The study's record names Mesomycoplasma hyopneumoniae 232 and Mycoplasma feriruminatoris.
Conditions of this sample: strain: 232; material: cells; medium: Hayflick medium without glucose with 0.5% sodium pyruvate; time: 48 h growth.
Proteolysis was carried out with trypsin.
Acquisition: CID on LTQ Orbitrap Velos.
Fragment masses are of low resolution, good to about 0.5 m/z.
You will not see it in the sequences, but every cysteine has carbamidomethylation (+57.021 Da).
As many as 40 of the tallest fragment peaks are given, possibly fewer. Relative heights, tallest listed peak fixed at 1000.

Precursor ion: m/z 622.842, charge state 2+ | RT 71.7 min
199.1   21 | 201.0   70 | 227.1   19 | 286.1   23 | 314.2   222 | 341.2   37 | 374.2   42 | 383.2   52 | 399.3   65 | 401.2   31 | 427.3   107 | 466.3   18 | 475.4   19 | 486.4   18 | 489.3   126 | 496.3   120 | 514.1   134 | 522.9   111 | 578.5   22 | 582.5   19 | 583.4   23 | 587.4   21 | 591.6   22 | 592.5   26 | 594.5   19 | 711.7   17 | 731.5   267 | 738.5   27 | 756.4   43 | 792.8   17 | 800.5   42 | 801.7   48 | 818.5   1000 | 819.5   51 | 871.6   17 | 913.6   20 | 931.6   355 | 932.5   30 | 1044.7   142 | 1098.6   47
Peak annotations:
818.5 → y7
931.6 → y8
731.5 → y6
314.2 → b3
1044.7 → y9
514.1 → y9-H2O++
489.3 → y4
496.3 → b5-H2O
522.9 → y9++
427.3 → b4
201.0 → b2
399.3 → a4
819.5 → y7 iso1
1098.6 → b10
756.4 → b7
800.5 → y7-H2O
374.2 → y3
932.5 → y8 iso1
738.5 → b7-H2O
286.1 → a3
578.5 → y10-H2O++
587.4 → y10++
913.6 → y8-H2O
First choice: AEIISLEDNLK (0.99)
Modifications: none
Matched intensity: 88%
Cleavages seen: 8 of 10
Protein's organism: Mesomycoplasma hyopneumoniae
Precursor neutral mass: 1243.669 Da
Residues whose order the peaks leave open: L6-E7, N9-L10